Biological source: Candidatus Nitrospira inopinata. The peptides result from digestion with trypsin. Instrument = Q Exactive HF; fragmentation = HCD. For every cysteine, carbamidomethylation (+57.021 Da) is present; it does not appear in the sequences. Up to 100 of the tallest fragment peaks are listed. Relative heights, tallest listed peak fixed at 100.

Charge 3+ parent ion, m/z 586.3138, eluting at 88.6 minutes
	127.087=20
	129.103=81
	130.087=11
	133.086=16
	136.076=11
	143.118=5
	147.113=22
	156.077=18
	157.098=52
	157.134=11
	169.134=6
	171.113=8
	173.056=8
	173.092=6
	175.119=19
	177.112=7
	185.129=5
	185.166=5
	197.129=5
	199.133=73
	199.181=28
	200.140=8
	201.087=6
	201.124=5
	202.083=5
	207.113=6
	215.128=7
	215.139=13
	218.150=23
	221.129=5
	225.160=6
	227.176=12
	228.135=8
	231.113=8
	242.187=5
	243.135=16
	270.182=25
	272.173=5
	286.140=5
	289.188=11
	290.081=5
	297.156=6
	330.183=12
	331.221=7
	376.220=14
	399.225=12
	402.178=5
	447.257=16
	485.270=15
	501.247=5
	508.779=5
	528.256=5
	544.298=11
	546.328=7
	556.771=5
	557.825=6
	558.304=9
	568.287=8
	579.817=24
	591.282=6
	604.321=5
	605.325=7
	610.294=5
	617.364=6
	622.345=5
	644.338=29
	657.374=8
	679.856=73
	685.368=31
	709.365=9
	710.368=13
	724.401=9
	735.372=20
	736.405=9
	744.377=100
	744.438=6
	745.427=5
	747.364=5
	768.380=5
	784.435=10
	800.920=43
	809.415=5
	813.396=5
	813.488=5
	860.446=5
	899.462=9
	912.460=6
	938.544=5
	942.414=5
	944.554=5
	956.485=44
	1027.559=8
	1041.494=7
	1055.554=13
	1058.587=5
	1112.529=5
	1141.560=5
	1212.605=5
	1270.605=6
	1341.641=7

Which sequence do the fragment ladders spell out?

The precursor ion (m/z 586.3138, charge 3+) has a neutral mass of 1755.920 Da.

y series, C-terminal residue first, counted from water plus a proton (19.018):
y1 147.113: +128.095 = K
y2 218.150: +71.037 = A
y3 289.188: +71.038 = A
y4 376.220: +87.032 = S
y5 447.257: +71.037 = A
y6 546.328: +99.071 = V
y7 617.364: +71.036 = A
y8 745.427: +128.063 = Q
y9 860.446: +115.019 = D
Taking the last y ion from MH+ leaves 896.48 = a gap (residues unknown)

b series, read from the N-terminus, starting from a proton (1.007):
b? 157.098: +156.091 = possibly R, or G + V
b? 270.182: +113.084 = L/I
b? 399.225: +129.043 = E

Across the two ladders, b 399.225 to the complement of y 860.446: 498.26 = a gap (residues unknown)

From these steps alone: <gap 156.091>LE<gap 498.26>DQAVASAAK. Any L could be I.

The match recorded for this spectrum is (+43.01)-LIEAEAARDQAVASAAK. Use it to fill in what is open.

156.091: (+43.01)-L, 156.090 by calculation
498.26: AEAAR, 498.255 by calculation
Whole peptide: calculated 1755.912 Da, measured 1755.920.

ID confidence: fairly high
Fragment matches: 129.103 (a1), 130.087 (y1-17), 143.118 (internal-AV-28), 147.113 (y1), 157.098 (b1), 171.113 (internal-AV), 173.092 (internal-EA-28), 200.140 (y2-18), 201.087 (internal-EA), 201.124 (y2-17), 215.128 (y5-18(2+)), 215.139 (internal-IE-28), 218.150 (y2), 242.187 (a2), 243.135 (internal-IE), 270.182 (b2), 289.188 (y3), 376.220 (y4), 399.225 (b3), 447.257 (y5), 508.779 (y10(2+)), 544.298 (y11(2+)), 546.328 (y6), 579.817 (y12(2+)), 617.364 (y7), 644.338 (y13(2+)), 679.856 (y14(2+)), 735.372 (y15-18(2+)), 744.377 (y15(2+)), 745.427 (y8), 800.920 (y16(2+)), 860.446 (y9)